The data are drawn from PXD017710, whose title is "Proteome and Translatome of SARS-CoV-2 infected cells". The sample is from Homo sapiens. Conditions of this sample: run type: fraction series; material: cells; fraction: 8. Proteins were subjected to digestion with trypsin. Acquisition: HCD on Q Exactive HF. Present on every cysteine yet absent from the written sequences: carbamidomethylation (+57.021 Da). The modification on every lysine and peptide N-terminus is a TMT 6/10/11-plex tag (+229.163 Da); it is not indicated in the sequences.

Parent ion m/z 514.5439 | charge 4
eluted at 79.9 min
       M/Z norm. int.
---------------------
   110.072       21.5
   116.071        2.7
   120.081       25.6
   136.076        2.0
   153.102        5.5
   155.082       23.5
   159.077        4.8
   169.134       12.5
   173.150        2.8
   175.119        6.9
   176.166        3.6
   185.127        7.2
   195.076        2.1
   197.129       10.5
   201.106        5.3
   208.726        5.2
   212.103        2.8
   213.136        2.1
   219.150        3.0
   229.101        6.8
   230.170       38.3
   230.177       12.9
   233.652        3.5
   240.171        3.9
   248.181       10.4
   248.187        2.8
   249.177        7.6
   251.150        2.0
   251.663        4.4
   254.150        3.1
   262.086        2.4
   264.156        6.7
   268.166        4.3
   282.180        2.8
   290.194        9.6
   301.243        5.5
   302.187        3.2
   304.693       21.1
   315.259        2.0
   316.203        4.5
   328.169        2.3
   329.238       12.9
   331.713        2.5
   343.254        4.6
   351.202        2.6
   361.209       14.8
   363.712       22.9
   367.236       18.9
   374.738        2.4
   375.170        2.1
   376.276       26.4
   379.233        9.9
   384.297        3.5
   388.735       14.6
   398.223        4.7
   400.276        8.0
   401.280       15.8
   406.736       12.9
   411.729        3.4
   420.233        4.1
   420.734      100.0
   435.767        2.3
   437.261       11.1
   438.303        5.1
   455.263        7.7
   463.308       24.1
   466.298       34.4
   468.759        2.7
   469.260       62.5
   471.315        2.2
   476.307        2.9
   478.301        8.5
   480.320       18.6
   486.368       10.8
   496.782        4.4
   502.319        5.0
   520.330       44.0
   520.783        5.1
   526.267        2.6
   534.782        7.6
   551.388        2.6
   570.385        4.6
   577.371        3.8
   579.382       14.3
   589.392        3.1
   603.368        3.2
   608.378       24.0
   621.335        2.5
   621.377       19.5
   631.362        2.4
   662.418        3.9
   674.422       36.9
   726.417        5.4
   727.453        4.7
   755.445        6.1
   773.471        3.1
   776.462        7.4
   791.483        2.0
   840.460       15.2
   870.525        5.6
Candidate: VHLM[Oxidation]NPMVPGLTGSK [0.99]
Share of listed intensity explained: 61%
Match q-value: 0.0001
From protein: Tyrosine--tRNA ligase, cytoplasmic (YARS1, P54577)
Organism: Homo sapiens
Neutral mass: 2054.146 Da
Peaks accounted for:
110.072 → H immonium
155.082 → int(PG)
159.077 → int(TG)
169.134 → int(VP-CO)
197.129 → int(VP)
201.106 → int(PM-CO)
212.103 → int(NP)
229.101 → int(PM)
230.170 → intact tag
233.652 → b2++
251.150 → int(HL)
251.663 → y3-H2O++
254.150 → int(VPG)
262.086 → int(M[Oxidation]N)
268.166 → int(PGL)
290.194 → b3++
301.243 → a1+
302.187 → y4-H2O++
328.169 → int(PMV)
329.238 → b1+
363.712 → b4++
367.236 → int(VPGL)
375.170 → int(LM[Oxidation]N)
376.276 → y1+
398.223 → y13++++
411.729 → b5-H2O++
420.734 → b5++
435.767 → y7-H2O++
438.303 → a2+
463.308 → y2+
466.298 → b2+
469.260 → b6++
502.319 → y3-H2O+
520.330 → y3+
526.267 → b7-NH3++
534.782 → b7++
551.388 → a3+
579.382 → b3+
603.368 → y4-H2O+
621.377 → y4+
662.418 → b4-CH4SO+
726.417 → b4+
773.471 → y6-H2O+
776.462 → b5-CH4SO+
791.483 → y6+
840.460 → b5+
870.525 → y7-H2O+